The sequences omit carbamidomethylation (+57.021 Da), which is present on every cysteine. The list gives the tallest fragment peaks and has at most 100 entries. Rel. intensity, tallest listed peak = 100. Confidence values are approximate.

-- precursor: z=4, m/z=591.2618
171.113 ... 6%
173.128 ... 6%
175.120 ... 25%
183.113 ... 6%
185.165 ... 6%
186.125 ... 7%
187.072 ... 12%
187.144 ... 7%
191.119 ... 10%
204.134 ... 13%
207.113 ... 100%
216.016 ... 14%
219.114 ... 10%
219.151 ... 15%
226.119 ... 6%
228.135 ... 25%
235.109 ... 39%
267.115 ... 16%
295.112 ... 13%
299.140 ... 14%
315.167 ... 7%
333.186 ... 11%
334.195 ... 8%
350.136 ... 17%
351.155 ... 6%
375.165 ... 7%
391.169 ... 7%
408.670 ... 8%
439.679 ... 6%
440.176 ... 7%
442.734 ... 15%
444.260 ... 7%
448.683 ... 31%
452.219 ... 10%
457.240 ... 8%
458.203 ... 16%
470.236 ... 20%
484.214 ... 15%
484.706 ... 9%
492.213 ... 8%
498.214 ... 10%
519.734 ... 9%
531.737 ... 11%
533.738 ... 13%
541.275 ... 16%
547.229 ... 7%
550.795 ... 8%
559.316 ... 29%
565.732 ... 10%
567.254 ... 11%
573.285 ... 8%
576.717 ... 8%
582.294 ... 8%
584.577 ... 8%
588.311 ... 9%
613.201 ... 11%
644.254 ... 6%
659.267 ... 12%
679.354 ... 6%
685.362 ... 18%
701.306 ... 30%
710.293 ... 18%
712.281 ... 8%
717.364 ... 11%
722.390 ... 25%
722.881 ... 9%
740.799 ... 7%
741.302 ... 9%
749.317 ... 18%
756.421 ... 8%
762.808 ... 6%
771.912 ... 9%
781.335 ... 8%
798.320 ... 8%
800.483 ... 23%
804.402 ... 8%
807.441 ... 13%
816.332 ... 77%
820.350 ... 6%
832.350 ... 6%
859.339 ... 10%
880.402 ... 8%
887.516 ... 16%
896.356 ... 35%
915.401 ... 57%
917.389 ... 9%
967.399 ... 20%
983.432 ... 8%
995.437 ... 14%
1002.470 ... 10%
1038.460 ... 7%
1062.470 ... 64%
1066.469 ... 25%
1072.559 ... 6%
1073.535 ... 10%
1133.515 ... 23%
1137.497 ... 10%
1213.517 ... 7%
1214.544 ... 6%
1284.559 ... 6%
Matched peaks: 186.125 = y2-H2O, 204.134 = y2, 207.113 = a2, 235.109 = b2, 315.167 = y3-H2O, 350.136 = b3, 351.155 = y6(2+), 408.670 = y7(2+), 452.219 = y4-H2O, 458.203 = y8(2+), 470.236 = y4, 492.213 = b8(2+), 531.737 = y9(2+), 541.275 = y5, 547.229 = int(RNEM[+15.9949]), 565.732 = b9(2+), 567.254 = y10(2+), 701.306 = y6, 798.320 = y7-H2O, 816.332 = y7, 915.401 = y8, 983.432 = b8, 1062.470 = y9, 1066.469 = b9-CH4SO, 1133.515 = y10
Rank 1: YADAYRNEM[+15.9949]VAFVDCAHEGK
ID confidence: 99%
Alternative assignments: none close
Molecular formula: C101H148N28O34S2
Theoretical neutral mass: 2361.0154 Da
Mass error: +1.1 ppm
Explained intensity: 41%
Taxon: Ectocarpus siliculosus
Residues the ladder does not order: Y1-A2, A4-E8, H17-E18, G19-K20

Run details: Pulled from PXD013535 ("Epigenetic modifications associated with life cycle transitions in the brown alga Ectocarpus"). Taxonomy: Ectocarpus siliculosus. Recorded for this sample: strain: Ec32; material: histones from isolated nuclei; extract: acid-extracted histones, SDS-PAGE gel band, protease digest. Digested with trypsin. MS instrument: Q Exactive HF-X | fragmentation: HCD.